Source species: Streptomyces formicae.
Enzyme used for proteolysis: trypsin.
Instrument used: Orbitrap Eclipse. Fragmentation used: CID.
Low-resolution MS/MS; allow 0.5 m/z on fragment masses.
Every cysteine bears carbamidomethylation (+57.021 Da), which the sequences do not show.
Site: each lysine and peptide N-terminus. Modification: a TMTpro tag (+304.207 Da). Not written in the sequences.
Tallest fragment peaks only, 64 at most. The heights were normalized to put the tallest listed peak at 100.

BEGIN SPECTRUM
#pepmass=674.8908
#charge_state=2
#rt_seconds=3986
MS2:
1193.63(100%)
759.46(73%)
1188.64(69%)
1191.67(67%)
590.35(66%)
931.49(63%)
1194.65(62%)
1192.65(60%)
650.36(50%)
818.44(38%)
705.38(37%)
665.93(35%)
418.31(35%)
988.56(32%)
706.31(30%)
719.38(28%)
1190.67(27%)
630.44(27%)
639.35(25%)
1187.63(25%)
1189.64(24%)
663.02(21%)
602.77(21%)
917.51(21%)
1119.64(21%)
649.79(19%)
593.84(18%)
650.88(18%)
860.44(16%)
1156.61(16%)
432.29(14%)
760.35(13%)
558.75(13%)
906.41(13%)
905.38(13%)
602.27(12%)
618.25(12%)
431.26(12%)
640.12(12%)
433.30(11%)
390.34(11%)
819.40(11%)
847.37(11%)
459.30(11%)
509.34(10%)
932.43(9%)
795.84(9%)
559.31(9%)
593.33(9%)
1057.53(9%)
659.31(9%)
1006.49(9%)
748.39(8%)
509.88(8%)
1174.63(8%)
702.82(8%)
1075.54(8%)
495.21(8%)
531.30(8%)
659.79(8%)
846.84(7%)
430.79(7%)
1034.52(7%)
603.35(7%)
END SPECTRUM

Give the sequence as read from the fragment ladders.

With a charge of 2+, the precursor at m/z 674.8908 amounts to 1347.767 Da as a neutral molecule.

From the C-terminus, the y series, with water plus one proton (19.018) as its origin:
y ion 432.29: +413.27 = residues left unassigned
y ion 531.30: +99.01 = V
y ion 630.44: +99.14 = V
y ion 759.46: +129.02 = E
y ion 931.49: +172.03 = a gap (could be A + T, or D + G, in either order)
Remainder from the last y ion to MH+: 417.28 = L/I with the terminal +304.21

Reading from the N-terminal end, the b series starts at a proton (1.007):
b1 418.31: +417.30 = L/I with the terminal +304.21
b3 590.35: +172.04 = a gap (could be A + T, or D + G, in either order)
b4 719.38: +129.03 = E
b5 818.44: +99.06 = V
b6 917.51: +99.07 = V
b7 988.56: +71.05 = A
b8 1075.54: +86.98 = S
b9 1174.63: +99.09 = V
Difference between MH+ less water and the last b ion: 156.13 = R

Result: L<172.04>EVVASVR, incomplete where a mass is shown. Any L could be I.

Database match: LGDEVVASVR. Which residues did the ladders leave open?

The gap of 172.04 is GD, calculated 172.048.
The peptide's calculated mass is 1347.768 Da.

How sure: confident
Fragment matches:
ion	m/z
y4	432.29
y5 +V	531.30
y6 +V	630.44
y7 +E	759.46
y9 +GD	931.49
b1 +L	418.31
b3 +GD	590.35
b4 +E	719.38
b5 +V	818.44
b6 +V	917.51
b7 +A	988.56
b8 +S	1075.54
b9 +V	1174.63
b8-H2O	1057.53
b9-H2O	1156.61
a1	390.34
parent-H2O^2+	665.93
y7 isotope	760.35
b5 isotope	819.40
y9 isotope	932.43